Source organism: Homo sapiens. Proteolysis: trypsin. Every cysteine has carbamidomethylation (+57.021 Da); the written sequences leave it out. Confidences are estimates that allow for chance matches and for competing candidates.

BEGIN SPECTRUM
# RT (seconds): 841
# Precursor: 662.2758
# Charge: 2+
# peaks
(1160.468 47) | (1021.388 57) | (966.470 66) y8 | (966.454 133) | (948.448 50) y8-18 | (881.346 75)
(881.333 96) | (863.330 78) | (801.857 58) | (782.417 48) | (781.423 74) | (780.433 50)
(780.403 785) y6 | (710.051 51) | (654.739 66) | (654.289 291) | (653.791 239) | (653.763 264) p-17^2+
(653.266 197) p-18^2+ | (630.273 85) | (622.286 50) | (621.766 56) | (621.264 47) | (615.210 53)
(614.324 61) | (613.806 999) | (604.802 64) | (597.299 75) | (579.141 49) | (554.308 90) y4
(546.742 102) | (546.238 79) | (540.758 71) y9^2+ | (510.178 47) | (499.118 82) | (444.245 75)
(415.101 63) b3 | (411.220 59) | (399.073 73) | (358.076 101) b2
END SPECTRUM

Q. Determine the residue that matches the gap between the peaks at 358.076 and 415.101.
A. With a residue mass of 57.021, glycine (G) matches the gap of 57.025.

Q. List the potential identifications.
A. Y[+79.9663]NGEPEHIER (confident, 99%)